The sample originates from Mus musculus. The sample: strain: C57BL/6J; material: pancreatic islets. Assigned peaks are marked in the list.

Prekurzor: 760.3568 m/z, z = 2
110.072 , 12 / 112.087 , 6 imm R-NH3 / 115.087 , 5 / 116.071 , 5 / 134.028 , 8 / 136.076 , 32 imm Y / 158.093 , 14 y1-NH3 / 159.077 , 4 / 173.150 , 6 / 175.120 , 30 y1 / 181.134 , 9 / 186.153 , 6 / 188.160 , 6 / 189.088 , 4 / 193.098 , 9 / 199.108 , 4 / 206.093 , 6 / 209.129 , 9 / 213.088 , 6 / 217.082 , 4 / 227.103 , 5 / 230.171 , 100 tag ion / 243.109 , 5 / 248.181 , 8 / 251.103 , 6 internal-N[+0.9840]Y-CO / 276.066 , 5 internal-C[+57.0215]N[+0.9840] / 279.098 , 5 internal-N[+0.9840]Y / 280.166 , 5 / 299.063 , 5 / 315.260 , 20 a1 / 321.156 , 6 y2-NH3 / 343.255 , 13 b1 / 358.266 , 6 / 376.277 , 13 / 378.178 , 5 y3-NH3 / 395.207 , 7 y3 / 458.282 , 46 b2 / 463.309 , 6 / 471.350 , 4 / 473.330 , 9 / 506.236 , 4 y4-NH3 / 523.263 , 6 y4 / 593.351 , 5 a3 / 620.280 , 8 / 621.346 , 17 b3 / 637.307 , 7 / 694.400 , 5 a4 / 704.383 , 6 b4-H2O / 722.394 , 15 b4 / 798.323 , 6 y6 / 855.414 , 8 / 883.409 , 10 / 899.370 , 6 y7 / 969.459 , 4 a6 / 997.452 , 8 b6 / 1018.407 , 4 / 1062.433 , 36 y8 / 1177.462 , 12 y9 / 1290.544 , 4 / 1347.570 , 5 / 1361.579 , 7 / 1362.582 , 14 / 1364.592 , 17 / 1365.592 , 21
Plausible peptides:
1. [+229.1629]-IN[+0.9840]YTC[+57.0215]N[+0.9840]QGYR 0.98
Modifications: a TMT 6/10/11-plex tag on the N-terminus, deamidation on N2, carbamidomethylation on C5 and deamidation on N6; Molecular formula: C62[13C]4H99N16[15N]O22S; Calculated monoisotopic mass: 1518.6976 Da; Precursor error: +1.0 ppm; Cleavages seen: 7 of 9; Protein's organism: Mus musculus; Observed mass: 1518.699 Da; Order not shown by the fragments: C5-N6, G8-Y9